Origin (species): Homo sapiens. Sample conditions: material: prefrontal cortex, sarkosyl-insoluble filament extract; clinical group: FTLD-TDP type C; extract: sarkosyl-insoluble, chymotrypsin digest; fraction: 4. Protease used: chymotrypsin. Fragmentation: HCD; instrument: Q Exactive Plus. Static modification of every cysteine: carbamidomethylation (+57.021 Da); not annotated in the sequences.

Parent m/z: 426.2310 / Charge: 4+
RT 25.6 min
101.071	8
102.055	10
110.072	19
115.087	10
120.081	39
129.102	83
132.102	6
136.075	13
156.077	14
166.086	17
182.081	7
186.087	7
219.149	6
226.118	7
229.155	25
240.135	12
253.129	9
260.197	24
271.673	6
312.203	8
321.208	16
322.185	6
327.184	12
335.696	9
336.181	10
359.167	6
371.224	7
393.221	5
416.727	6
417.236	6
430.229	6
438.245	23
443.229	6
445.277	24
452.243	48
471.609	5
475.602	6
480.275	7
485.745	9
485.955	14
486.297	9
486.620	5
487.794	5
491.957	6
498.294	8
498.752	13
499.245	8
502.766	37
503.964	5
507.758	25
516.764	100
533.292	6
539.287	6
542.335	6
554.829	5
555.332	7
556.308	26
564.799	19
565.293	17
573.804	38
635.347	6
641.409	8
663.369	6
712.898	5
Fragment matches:
132.102,y1 +L
260.197,y2 +K
445.277,y4 +GQ
335.696,y6^2 +PQ
416.727,b7^2
452.243,b8^2 +A
516.764,b9^2 +E
565.293,b10^2 +P
371.224,y3-NH3
556.308,y5-NH3
327.184,y6-NH3^2
507.758,b9-H2O^2
219.149,a2
101.071,imm Q
102.055,imm E
120.081,imm F
Sequence: FVDRRGTAEPQGQKL [firm]
Modified residues: none | Elemental formula: C73H120N24O23 | Monoisotopic mass: 1700.8958 Da | Precursor mass error: -0.5 ppm | Matched intensity: 39% | Bond coverage: 7 of 14 | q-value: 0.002 | Termini: one end was not made by the enzyme | Order not fixed by the main ion series: F1-T7, G12-Q13